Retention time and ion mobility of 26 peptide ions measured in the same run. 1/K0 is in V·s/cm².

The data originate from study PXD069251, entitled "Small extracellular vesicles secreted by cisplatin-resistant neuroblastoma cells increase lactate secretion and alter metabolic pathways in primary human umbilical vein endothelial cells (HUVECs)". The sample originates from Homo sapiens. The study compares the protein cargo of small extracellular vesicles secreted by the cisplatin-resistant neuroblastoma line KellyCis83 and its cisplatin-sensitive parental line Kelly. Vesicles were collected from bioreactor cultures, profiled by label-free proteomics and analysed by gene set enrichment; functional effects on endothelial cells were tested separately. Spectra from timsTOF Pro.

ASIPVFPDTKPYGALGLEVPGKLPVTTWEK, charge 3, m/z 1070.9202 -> 1/K0 1.248, RT 48.2 min
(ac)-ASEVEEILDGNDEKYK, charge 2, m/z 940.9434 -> 1/K0 1.187, RT 32.5 min
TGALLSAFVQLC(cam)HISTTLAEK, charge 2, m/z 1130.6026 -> 1/K0 1.352, RT 54.5 min
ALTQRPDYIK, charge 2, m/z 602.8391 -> 1/K0 0.905, RT 14.9 min
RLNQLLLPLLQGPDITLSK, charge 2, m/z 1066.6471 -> 1/K0 1.216, RT 52.3 min
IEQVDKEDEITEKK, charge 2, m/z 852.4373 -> 1/K0 1.056, RT 10.4 min
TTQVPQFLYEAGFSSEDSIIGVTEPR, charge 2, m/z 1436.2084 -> 1/K0 1.356, RT 53.2 min
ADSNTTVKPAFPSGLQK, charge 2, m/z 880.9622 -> 1/K0 1.082, RT 22.9 min
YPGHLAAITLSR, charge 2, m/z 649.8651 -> 1/K0 0.962, RT 25.7 min
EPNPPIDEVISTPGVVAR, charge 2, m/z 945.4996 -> 1/K0 1.099, RT 39.2 min
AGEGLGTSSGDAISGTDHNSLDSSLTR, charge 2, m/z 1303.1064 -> 1/K0 1.251, RT 27.0 min
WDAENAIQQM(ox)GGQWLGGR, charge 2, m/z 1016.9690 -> 1/K0 1.131, RT 39.2 min
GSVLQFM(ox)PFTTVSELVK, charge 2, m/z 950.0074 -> 1/K0 1.144, RT 54.1 min
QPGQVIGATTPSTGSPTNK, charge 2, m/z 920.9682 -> 1/K0 1.086, RT 18.6 min
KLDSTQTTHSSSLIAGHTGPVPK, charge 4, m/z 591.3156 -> 1/K0 0.897, RT 16.1 min
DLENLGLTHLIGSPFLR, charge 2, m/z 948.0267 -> 1/K0 1.149, RT 52.7 min
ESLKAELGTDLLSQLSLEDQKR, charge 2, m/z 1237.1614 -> 1/K0 1.384, RT 42.6 min
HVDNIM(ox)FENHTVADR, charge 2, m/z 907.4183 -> 1/K0 1.097, RT 16.7 min
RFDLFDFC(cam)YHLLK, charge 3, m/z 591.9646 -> 1/K0 0.867, RT 47.1 min
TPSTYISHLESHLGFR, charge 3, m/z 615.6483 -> 1/K0 0.865, RT 34.6 min
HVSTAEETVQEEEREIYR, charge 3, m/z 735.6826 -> 1/K0 0.973, RT 25.9 min
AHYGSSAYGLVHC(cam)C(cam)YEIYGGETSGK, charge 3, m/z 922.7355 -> 1/K0 0.976, RT 28.3 min
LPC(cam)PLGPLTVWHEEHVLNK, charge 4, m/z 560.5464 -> 1/K0 0.840, RT 39.5 min
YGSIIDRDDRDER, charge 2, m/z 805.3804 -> 1/K0 1.025, RT 12.3 min
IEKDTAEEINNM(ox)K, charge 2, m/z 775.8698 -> 1/K0 0.999, RT 10.6 min
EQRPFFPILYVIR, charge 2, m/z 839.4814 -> 1/K0 1.077, RT 51.5 min